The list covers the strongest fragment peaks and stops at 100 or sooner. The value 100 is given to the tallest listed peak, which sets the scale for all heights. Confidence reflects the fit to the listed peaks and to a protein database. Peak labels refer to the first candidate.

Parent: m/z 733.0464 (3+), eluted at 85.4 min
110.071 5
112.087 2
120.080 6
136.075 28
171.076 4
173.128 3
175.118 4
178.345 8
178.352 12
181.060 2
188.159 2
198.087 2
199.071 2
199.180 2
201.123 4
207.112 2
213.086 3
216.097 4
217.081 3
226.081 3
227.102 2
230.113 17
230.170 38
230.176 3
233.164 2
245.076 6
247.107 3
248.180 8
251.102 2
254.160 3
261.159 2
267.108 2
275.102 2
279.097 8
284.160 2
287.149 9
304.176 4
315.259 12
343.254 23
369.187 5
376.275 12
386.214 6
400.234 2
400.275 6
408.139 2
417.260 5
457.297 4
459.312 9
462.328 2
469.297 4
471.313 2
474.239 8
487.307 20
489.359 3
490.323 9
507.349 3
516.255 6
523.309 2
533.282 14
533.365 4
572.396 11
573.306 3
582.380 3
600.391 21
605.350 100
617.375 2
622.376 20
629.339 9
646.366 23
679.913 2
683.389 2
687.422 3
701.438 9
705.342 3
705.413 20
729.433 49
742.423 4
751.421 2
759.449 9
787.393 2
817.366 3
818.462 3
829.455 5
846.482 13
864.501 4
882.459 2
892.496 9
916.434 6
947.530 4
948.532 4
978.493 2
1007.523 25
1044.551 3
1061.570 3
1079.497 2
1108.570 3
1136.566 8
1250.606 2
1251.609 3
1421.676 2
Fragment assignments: y2 +PN 230.113, y3 +R 386.214, y4 +F 533.282, y5 +I 646.366, y6 +I 759.449, y7 +S 846.482, y8 +T 947.530, y9 +N 1061.570, b1 +[+229.1629]-L 343.254, b2 +G 400.275, b3 +S 487.307, b4 +L 600.391, b5 +E 729.433, b6 +Y 892.496, b7 +D 1007.523, b8 +E 1136.566, b9 +N 1250.606, y2-NH3 213.086, y3-NH3 369.187, y4-NH3 516.255, y5-NH3 629.339, y6-NH3 742.423, y7-NH3 829.455, y9-NH3 1044.551, b3-H2O 469.297, b4-H2O 582.380, a1 315.259, a3 459.312, a4 572.396, a5 701.438, a6 864.501, a8 1108.570, int SL-CO 173.128, int NT-H2O 198.087, int SL 201.123, int NT 216.097, int DE-CO 217.081, int IF-CO 233.164, int DE 245.076, int YD-CO 251.102, int RP 254.160, int IF 261.159, int YD 279.097, int FR 304.176, int EYD 408.139, int IFR 417.260, immonium R-NH3 112.087, immonium F 120.080, immonium Y 136.075, tag ion 230.170, y8 isotope 948.532, b9 isotope 1251.609
Match: [+229.1629]-LGSLEYDENTSIIFRPN - 0.99
Elemental formula: C95[13C]4H154N23[15N]O32
Calculated monoisotopic mass: 2196.1266 Da
Precursor error: -4.2 ppm
Matched intensity: 60%
Bond coverage: 15 of 16
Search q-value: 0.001
Peptide ends: one end was not made by the enzyme

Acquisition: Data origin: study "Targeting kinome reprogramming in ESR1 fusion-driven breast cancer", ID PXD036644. Organisms in this study: Homo sapiens and Mus musculus. Experimental condition: material: patient-derived xenograft tumor; clinical group: ER-positive breast cancer; fraction: 04. Protein digestion was performed with trypsin. The mass spectrometer used was LTQ Orbitrap, with HCD as the fragmentation method.